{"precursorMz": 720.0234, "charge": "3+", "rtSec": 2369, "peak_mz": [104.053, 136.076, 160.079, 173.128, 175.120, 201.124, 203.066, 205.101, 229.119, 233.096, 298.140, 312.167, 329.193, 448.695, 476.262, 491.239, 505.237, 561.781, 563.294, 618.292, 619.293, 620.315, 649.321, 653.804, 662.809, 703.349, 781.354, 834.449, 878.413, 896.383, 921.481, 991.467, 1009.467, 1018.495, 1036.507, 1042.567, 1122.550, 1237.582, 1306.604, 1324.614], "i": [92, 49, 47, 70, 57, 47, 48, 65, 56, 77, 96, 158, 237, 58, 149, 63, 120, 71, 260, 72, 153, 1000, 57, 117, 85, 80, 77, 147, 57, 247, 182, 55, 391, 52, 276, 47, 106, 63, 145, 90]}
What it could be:
1) MTQKEYDLLDSITGSFPGR (prob. 0.99)
PTMs: none; Theoretical neutral mass: 2157.0412 Da; Mass error: +3.3 ppm; Bond coverage: 13 of 18; Measured neutral mass: 2157.048 Da; Stretches of unproven order: M1-T2, Q3-E5, I12-T13, P17-G18
Explained peaks: 104.053 = imm M; 136.076 = imm Y; 173.128 = internal-SI-CO; 175.120 = y1; 201.124 = internal-SI; 203.066 = internal-DS; 205.101 = a2; 229.119 = internal-DL; 233.096 = b2; 312.167 = y3-NH3; 329.193 = y3; 448.695 = b7++; 476.262 = y4; 505.237 = b8++; 561.781 = b9++; 563.294 = y5; 618.292 = b5; 619.293 = b10++; 620.315 = y6; 653.804 = b11-H2O++; 662.809 = b11++; 703.349 = y7-H2O; 781.354 = b6; 834.449 = y8; 896.383 = b7; 921.481 = y9; 1009.467 = b8; 1018.495 = y10-H2O; 1036.507 = y10; 1122.550 = b9; 1237.582 = b10; 1306.604 = b11-H2O; 1324.614 = b11

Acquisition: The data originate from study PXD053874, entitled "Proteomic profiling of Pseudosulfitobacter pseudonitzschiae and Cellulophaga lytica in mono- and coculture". Species listed for the study: Cellulophaga lytica and Pseudosulfitobacter pseudonitzschiae. Cleavage enzyme: trypsin. The instrument was Orbitrap Exploris 480, and the fragmentation method was HCD.